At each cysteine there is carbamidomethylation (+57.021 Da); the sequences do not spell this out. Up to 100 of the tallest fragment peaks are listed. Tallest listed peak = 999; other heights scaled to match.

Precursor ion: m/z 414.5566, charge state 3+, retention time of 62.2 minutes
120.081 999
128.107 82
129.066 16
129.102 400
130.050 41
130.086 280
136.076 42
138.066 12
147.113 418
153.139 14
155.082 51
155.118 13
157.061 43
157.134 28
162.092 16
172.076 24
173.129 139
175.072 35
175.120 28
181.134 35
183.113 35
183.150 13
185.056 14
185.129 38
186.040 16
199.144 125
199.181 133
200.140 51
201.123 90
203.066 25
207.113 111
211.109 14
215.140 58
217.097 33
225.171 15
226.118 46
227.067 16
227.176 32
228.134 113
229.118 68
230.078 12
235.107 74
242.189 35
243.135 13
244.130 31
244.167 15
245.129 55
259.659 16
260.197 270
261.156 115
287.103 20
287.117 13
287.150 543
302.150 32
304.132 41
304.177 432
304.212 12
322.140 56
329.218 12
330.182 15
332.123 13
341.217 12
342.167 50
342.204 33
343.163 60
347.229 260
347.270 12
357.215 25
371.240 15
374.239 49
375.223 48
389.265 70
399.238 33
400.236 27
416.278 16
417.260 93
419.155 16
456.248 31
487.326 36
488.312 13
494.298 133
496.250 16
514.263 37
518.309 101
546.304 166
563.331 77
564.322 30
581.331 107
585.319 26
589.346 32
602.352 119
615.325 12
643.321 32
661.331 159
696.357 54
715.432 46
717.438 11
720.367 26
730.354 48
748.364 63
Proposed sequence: FRIEDSFSLK - very strong, 99%
Calculated monoisotopic mass: 1240.6452 Da; Precursor error: +2.2 ppm; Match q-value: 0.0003; Order taken from the database: F1-R2
Fragment assignments:
120.081	immonium F
129.102	y1-H2O
130.086	y1-NH3
147.113	y1
173.129	int. SL-CO
175.072	int. DS-CO
183.113	int. SL-H2O
185.056	int. DS-H2O
201.123	int. SL
203.066	int. DS
207.113	int. SF-CO
215.140	int. IE-CO
217.097	int. SF-H2O
235.107	int. SF
242.189	y2-H2O
243.135	int. IE
260.197	y2
287.150	b2-NH3
304.132	int. SFS-H2O
304.177	b2
322.140	int. SFS
329.218	y3-H2O
347.229	y3
389.265	a3
399.238	int. RIE
400.236	b3-NH3
417.260	b3
494.298	y4
514.263	int. RIED
518.309	a4
546.304	b4
581.331	y5
643.321	b5-H2O
661.331	b5
696.357	y6
720.367	a6
730.354	b6-H2O
748.364	b6

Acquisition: The proteins underwent trypsin digestion. Spectra were recorded on Q Exactive using HCD fragmentation.